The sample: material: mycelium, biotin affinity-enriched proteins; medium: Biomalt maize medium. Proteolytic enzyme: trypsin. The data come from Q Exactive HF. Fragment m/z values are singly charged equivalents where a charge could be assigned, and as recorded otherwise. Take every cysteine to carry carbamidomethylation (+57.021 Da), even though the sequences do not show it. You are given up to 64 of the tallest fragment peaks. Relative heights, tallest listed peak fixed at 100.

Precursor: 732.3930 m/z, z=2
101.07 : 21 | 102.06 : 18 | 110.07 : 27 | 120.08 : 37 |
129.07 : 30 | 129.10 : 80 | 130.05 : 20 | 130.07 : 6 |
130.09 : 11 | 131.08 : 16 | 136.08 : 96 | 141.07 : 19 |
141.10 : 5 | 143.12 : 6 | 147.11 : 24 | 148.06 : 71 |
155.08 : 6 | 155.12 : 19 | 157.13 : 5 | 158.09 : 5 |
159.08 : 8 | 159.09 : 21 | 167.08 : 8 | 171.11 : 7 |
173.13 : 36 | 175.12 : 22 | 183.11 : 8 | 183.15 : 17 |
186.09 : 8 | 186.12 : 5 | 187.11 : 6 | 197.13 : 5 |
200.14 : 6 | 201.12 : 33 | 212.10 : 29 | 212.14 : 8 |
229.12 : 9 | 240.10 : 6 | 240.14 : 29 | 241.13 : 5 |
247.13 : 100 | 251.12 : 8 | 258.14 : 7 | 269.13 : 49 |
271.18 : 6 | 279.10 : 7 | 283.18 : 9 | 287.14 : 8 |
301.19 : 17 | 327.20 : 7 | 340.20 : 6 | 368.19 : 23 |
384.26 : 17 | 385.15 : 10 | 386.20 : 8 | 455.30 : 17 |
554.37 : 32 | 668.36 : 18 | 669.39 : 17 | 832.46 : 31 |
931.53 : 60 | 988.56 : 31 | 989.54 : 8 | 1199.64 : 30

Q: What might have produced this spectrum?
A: KAALAVDYVGAGTVE 99%

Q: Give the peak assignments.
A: 101.07 int(GA-CO); 102.06 imm E; 129.07 int(GA); 130.05 y1-H2O; 131.08 int(GT-CO); 136.08 imm Y; 141.07 int(GT-H2O); 143.12 int(AV-CO); 148.06 y1; 159.08 int(GT); 171.11 int(AV); 173.13 int(TV-CO); 183.11 b2-NH3; 186.09 int(GAG); 200.14 b2; 201.12 int(TV); 229.12 y2-H2O; 240.14 int(GTV-H2O); 247.13 y2; 258.14 int(GTV); 271.18 b3; 279.10 int(DY); 287.14 int(GAGT); 327.20 int(AALA); 384.26 b4; 455.30 b5; 554.37 b6; 669.39 b7; 832.46 b8; 931.53 b9; 988.56 b10; 1199.64 b13-H2O